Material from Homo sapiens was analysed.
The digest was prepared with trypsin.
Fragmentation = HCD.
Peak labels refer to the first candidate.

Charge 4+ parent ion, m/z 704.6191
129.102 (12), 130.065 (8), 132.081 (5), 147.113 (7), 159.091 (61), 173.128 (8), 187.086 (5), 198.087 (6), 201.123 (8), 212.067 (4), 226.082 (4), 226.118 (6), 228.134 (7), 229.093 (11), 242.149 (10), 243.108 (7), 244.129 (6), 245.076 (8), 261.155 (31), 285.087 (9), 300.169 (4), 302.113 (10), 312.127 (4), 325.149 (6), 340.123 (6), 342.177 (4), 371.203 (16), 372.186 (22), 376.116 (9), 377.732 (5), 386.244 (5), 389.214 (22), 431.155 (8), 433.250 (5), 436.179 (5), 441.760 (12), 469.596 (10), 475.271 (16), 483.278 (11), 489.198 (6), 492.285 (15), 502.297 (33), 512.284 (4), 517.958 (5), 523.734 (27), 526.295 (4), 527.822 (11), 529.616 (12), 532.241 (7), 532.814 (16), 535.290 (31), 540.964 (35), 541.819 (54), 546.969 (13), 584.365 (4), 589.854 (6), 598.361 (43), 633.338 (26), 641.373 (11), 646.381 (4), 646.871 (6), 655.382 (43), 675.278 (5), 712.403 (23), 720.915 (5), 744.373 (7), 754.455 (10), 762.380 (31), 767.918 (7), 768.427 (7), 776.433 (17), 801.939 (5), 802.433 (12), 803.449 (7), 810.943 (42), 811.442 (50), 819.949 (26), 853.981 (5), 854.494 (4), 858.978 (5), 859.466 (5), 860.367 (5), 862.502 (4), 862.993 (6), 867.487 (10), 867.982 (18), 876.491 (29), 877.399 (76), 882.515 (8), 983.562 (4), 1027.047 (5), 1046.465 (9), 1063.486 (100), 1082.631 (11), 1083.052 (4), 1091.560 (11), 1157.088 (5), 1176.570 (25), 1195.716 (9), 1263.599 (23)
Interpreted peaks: 147.113 (y1 +K), 261.155 (y2 +N), 389.214 (y3 +Q), 502.297 (y4 +L), 633.338 (y5 +M), 762.380 (y6 +E), 877.399 (y7 +D), 1063.486 (y8 +W), 532.241 (y8^2), 1176.570 (y9 +L), 1263.599 (y10 +S), 641.373 (b5), 754.455 (b6 +L), 377.732 (b6^2), 882.515 (b7 +Q), 441.760 (b7^2), 983.562 (b8 +T), 492.285 (b8^2), 1082.631 (b9 +V), 541.819 (b9^2), 1195.716 (b10 +I), 598.361 (b10^2), 655.382 (b11^2 +N), 712.403 (b12^2 +N), 475.271 (b12^3), 776.433 (b13^2 +Q), 517.958 (b13^3), 819.949 (b14^2 +S), 546.969 (b14^3), 876.491 (b15^2 +L), 1027.047 (b17^2 +WD), 1091.560 (b18^2 +E), 1157.088 (b19^2 +M), 129.102 (y1-H2O), 244.129 (y2-NH3), 371.203 (y3-H2O), 372.186 (y3-NH3), 744.373 (y6-H2O), 1046.465 (y8-NH3), 523.734 (y8-NH3^2), 433.250 (b7-NH3^2), 483.278 (b8-H2O^2), 532.814 (b9-H2O^2), 589.854 (b10-NH3^2), 646.381 (b11-H2O^2), 646.871 (b11-NH3^2), 767.918 (b13-NH3^2), 810.943 (b14-H2O^2), 811.442 (b14-NH3^2), 867.487 (b15-H2O^2), 867.982 (b15-NH3^2), 1083.052 (b18-NH3^2), 173.128 (internal TV-CO), 201.123 (internal TV), 228.134 (internal VQ), 229.093 (internal NN), 242.149 (internal QL), 243.108 (internal NQ), 245.076 (internal DE), 300.169 (internal LW), 302.113 (internal WD), 342.177 (internal INN), 376.116 (internal DEM), 431.155 (internal WDE), 489.198 (internal DEML), 159.091 (immonium W), 768.427 (b13-NH3^2 iso1)
Interpretation: KREVQLQTVINNQSLWDEMLQNK via the M+1 peak [fairly high, 90%]
Modified residues: none; Explained intensity: 83%; Backbone bonds with an ion: 18 of 22; Protein: Thioredoxin domain-containing protein 3 (NME8, Q8N427); Residues: 5-27; Observed mass: 2814.447 Da (M+1 peak)